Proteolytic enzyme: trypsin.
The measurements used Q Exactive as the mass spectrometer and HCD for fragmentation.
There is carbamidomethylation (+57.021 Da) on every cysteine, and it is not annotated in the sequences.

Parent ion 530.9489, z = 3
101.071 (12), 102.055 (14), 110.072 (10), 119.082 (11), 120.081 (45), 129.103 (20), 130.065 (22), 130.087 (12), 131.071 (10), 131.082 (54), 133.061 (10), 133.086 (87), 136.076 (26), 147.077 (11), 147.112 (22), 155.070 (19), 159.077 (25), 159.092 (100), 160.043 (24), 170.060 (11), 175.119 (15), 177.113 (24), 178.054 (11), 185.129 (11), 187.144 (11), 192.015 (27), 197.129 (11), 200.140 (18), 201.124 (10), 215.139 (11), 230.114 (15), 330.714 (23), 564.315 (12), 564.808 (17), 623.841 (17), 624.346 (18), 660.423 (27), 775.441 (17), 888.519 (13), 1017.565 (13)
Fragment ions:
m/z 147.112: y1
m/z 660.423: y5
m/z 330.714: y5^2+
m/z 775.441: y6
m/z 888.519: y7
m/z 1017.565: y8
m/z 623.841: y10^2+
m/z 159.077: b2
m/z 129.103: y1-H2O
m/z 130.087: y1-NH3
m/z 564.315: y9-H2O^2+
m/z 564.808: y9-NH3^2+
m/z 131.082: a2
m/z 230.114: internal-TQ
m/z 101.071: imm(Q)
m/z 102.055: imm(E)
m/z 120.081: imm(F)
m/z 159.092: imm(W)
m/z 624.346: y10^2+ isotope
Proposed sequence: SAWTQELDLRPFK
Estimated probability: 0.99
Chemical formula: C73H111N19O21
Calculated mass: 1589.8202 Da
Precursor error: +2.9 ppm
Share of listed intensity explained: 55%
Bond coverage: 7 of 12
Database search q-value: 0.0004
Order not shown by the fragments: S1-A2, T4-Q5, L9-F12